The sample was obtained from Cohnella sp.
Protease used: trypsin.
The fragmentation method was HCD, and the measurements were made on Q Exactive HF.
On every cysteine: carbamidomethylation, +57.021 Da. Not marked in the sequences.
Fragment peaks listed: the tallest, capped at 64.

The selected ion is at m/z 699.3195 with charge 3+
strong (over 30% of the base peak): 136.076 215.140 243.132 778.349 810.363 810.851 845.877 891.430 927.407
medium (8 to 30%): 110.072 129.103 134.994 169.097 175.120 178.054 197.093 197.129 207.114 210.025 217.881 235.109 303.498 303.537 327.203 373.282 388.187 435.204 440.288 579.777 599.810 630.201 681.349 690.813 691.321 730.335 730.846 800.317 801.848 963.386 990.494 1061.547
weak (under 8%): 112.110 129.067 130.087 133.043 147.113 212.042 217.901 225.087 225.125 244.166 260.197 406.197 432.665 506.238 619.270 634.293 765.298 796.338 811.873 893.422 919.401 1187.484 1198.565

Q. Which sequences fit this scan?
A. EIYACCTHAVLSGQAMER (almost certain)

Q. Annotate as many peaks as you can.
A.
imm. Y	136.076
a2	215.140
y16^2	927.407
y15^2	845.877
y7	778.349
y14^2	810.363
y8	891.430
b2	243.132
y6	691.321
y9	990.494
b3-H2O	388.187
y1	175.120
y10	1061.547
y13^2	730.335
imm. H	110.072
y14-NH3^2	801.848
y11^2	599.810
y3	435.204
YA-CO internal	207.114
YA internal	235.109
b2-H2O	225.125
imm. C(cam)	133.043
b3	406.197
b10-H2O	1187.484
y5	634.293
y4	506.238

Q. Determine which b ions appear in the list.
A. b2 and b3.

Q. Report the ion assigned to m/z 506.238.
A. m/z 506.238 is labelled y4, which refers to the last 4 residues (AMER), charge 1+.

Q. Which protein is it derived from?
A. Ribose-phosphate pyrophosphokinase (prs, A0ABT6TRF6, Cohnella hashimotonis), residues 245 to 262.